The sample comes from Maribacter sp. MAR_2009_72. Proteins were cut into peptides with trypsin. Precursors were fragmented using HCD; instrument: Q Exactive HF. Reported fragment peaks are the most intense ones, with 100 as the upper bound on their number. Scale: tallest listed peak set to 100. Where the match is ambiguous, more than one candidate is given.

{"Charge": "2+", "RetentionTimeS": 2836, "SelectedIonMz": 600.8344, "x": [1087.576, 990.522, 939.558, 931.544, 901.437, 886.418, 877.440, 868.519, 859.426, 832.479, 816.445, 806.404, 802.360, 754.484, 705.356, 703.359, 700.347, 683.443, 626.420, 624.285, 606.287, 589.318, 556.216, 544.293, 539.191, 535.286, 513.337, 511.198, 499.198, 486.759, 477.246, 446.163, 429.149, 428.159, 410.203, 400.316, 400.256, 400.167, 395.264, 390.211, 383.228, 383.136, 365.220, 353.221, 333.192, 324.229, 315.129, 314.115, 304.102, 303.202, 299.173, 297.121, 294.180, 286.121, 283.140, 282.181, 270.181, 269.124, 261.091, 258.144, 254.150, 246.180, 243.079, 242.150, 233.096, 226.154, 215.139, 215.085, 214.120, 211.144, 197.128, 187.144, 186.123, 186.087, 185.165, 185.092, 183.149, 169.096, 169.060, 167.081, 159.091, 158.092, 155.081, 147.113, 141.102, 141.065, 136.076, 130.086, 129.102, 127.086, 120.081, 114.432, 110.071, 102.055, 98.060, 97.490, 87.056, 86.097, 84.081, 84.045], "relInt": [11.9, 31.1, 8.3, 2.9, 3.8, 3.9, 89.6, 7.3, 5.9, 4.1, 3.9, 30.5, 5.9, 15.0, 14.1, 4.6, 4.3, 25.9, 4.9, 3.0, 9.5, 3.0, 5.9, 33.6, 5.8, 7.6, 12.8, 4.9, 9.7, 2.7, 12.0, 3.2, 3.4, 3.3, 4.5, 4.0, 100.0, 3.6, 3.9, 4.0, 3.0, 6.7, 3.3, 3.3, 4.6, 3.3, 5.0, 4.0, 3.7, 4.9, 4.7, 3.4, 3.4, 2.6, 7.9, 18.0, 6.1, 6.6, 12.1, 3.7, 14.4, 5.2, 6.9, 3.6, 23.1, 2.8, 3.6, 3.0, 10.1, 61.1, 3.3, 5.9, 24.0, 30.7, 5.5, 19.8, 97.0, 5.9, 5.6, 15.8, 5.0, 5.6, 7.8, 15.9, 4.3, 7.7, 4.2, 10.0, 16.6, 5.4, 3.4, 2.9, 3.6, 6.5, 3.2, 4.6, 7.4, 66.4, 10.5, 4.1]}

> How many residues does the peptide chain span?
The peptide has 11 residues.

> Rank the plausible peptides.
IPIATVESGWK
ID confidence: confident, 99%

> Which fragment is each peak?
147.113: y1, 333.192: y2, 390.211: y3, 477.246: y4, 606.287: y5, 705.356: y6, 806.404: y7, 877.440: y8, 990.522: y9, 1087.576: y10, 544.293: y10²⁺, 211.144: b2, 324.229: b3, 395.264: b4, 129.102: y1-H2O, 130.086: y1-NH3, 859.426: y8-H2O, 486.759: y9-H2O²⁺, 535.286: y10-H2O²⁺, 183.149: a2, 282.181: int(PIA), 383.228: int(PIAT), 84.045: Imm-E-H2O, 84.081: Imm-K-NH3, 86.097: Imm-L/I, 102.055: Imm-E, 159.091: Imm-W

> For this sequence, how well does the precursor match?
By calculation the m/z is 600.8348, which means an error of -0.6 ppm.

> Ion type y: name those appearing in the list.
y1, y2, y3, y4, y5, y6, y7, y8, y9 and y10.